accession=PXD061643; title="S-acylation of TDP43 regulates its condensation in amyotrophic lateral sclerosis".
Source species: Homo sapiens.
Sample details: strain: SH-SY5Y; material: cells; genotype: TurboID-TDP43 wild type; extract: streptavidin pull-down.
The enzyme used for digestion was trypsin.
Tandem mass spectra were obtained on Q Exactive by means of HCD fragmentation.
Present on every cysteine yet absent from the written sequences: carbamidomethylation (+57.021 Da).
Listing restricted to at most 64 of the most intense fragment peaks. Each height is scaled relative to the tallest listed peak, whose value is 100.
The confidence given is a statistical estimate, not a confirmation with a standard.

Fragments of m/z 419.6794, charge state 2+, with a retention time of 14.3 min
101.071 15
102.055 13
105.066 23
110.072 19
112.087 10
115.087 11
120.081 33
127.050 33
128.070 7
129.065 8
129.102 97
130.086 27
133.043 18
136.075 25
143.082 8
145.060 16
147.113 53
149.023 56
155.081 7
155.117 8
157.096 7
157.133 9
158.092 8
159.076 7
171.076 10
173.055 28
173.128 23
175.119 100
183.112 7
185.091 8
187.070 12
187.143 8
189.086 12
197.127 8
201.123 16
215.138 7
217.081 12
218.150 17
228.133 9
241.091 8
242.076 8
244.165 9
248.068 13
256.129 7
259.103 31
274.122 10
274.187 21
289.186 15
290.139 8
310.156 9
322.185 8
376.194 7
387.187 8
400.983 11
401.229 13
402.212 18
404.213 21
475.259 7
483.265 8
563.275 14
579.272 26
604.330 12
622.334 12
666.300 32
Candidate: GDSCPFR
Chance of being right: 80%
Close rivals: anything else, probability 20%
Fragment assignments:
immonium R-NH3	112.087
immonium F	120.081
immonium C(cam)	133.043
a2	145.060
y1-NH3	158.092
b2	173.055
y1	175.119
b3-H2O	242.076
y4++	290.139
y2	322.185
y3-H2O	401.229
y3-NH3	402.212
y4	579.272
y5	666.300